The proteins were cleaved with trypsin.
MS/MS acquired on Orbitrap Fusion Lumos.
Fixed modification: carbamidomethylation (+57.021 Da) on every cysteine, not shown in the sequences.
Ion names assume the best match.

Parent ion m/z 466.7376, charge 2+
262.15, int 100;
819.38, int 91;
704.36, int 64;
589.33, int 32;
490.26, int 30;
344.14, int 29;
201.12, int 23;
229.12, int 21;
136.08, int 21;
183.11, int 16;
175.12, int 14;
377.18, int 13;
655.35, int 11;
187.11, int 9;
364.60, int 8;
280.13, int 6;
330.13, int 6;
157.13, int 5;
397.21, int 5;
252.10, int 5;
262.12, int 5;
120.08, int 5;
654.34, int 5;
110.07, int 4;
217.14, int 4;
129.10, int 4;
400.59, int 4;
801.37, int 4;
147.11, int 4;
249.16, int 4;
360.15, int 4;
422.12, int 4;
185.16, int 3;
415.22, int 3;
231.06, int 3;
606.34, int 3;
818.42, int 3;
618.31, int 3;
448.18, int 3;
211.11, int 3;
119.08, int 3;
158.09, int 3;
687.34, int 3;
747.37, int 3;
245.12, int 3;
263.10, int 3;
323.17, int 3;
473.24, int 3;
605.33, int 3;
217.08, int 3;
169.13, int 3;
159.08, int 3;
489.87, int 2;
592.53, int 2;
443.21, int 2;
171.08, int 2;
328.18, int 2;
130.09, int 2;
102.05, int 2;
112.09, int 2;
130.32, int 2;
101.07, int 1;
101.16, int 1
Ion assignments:
175.12 → y1 +R
262.15 → y2 +S
377.18 → y3 +D
490.26 → y4 +I
589.33 → y5 +V
704.36 → y6 +D
819.38 → y7 +D
229.12 → b2 +ID
344.14 → b3 +D
443.21 → b4 +V
158.09 → y1-NH3
245.12 → y2-NH3
360.15 → y3-NH3
473.24 → y4-NH3
801.37 → y7-H2O
211.11 → b2-H2O
201.12 → a2
415.22 → a4
231.06 → int(DD)
330.13 → int(DDV)
112.09 → immonium R-NH3
Sequences that fit: {"IDDVIDSR": 0.99}
Modified residues: none; Error: -0.5 ppm; Backbone bonds with an ion: 7 of 7; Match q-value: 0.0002; Neutral mass: 931.461 Da